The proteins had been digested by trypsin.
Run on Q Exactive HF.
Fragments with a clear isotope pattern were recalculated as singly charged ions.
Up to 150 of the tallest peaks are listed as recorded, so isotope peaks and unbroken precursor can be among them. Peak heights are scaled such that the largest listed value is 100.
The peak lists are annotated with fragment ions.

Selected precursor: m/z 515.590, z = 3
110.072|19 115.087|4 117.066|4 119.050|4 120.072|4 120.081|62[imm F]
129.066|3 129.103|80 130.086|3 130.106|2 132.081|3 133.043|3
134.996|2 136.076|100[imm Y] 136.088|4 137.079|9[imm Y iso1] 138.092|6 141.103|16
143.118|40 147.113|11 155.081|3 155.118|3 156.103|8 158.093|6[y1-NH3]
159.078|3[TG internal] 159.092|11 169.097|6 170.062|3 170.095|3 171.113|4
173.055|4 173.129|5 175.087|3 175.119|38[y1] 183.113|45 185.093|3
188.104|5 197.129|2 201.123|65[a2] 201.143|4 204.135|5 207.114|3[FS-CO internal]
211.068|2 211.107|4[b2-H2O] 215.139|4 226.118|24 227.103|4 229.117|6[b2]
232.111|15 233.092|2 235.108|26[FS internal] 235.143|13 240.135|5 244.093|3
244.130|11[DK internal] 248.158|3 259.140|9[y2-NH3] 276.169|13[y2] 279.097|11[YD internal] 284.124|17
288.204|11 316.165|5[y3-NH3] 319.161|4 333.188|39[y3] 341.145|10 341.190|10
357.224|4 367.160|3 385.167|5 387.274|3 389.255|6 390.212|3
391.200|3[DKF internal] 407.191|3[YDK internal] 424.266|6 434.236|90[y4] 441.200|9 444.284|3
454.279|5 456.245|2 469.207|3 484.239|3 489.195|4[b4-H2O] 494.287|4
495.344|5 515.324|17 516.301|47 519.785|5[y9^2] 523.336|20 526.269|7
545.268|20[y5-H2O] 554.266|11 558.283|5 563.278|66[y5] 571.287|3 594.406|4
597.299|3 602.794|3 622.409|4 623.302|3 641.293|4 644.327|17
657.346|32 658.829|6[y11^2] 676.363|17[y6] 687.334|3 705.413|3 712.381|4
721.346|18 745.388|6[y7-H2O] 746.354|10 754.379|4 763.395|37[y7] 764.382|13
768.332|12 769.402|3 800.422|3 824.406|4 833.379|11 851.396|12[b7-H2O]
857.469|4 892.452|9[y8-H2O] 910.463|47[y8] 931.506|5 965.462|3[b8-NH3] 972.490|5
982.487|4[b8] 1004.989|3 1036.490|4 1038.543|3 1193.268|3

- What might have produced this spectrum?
  #1 EVYDKFSLETGTR - 99%

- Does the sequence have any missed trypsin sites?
  1, namely after K5.

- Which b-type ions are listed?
  b2 and b8.